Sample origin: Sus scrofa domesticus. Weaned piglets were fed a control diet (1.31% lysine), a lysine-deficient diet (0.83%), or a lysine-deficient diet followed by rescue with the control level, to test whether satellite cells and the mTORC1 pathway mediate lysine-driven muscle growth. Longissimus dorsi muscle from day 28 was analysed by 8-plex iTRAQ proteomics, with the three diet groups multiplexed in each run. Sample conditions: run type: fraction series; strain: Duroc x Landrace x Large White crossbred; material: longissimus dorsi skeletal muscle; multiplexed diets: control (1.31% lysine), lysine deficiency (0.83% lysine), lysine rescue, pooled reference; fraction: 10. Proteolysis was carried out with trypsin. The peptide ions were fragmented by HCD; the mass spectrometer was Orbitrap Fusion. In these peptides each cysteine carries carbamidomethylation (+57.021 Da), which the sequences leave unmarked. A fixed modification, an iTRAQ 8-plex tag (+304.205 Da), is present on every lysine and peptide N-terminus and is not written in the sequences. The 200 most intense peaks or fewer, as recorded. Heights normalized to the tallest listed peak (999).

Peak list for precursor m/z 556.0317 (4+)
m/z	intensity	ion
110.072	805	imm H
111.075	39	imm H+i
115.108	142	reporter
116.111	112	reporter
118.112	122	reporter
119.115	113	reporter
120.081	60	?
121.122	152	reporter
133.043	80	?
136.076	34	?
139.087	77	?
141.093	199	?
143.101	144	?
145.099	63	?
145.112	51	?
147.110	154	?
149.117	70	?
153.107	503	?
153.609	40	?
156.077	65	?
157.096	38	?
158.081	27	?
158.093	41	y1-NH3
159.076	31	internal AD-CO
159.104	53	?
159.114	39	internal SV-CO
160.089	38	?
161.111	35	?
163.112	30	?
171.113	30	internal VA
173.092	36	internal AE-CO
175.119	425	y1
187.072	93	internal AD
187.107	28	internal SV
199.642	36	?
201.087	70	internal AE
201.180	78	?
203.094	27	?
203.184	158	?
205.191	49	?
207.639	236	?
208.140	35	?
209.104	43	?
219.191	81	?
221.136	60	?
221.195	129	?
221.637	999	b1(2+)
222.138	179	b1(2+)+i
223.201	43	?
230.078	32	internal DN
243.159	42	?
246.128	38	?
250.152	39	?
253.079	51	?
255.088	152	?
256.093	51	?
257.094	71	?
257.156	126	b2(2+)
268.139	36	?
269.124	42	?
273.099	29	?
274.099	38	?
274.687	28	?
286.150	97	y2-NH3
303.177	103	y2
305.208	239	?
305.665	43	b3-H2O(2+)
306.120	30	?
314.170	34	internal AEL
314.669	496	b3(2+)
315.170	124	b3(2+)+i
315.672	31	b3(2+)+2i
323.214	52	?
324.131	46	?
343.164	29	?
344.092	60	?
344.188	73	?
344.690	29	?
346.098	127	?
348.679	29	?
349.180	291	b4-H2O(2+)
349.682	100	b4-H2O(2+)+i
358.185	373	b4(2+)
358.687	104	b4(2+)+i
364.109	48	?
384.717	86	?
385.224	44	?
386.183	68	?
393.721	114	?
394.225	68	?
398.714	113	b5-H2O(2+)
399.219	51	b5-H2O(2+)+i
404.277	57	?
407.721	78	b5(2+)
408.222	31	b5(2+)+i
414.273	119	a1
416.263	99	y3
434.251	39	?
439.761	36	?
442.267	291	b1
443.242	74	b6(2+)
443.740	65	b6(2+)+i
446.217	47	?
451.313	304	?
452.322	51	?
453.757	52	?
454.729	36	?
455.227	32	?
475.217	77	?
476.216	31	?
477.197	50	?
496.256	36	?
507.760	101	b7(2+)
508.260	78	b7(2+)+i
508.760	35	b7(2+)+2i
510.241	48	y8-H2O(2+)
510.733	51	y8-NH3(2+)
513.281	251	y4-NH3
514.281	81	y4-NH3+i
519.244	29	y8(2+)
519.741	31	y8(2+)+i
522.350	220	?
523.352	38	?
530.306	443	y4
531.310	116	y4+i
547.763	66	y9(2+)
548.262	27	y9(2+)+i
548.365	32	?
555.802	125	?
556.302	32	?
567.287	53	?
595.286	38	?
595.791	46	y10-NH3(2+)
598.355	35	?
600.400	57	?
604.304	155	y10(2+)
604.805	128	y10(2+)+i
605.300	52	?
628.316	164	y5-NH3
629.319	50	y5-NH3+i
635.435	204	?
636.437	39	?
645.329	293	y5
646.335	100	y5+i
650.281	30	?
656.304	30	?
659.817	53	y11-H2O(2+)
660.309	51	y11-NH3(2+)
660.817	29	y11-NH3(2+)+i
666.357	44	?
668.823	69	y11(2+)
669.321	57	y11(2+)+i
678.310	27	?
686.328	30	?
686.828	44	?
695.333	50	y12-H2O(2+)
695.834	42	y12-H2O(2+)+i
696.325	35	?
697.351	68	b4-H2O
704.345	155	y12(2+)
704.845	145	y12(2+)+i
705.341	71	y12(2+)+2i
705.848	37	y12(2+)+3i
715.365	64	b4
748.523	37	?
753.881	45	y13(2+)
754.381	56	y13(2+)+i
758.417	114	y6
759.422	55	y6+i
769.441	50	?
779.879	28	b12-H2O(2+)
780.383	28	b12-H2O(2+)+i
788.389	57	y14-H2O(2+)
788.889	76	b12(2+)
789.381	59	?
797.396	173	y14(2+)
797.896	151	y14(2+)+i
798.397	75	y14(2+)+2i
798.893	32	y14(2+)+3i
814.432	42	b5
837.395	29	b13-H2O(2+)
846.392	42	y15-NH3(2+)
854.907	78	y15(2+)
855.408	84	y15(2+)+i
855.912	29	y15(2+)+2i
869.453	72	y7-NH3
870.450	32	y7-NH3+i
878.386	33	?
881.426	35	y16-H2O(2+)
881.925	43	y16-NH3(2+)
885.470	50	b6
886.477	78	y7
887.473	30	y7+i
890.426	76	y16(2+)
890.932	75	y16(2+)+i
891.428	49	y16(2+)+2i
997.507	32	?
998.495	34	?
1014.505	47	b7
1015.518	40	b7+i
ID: HADSVAELGEQIDNLQR and a sodium ion in place of a proton (+21.982 Da), position not fixed by the fragments (confidence 90%)
Precursor neutral mass: 2220.098 Da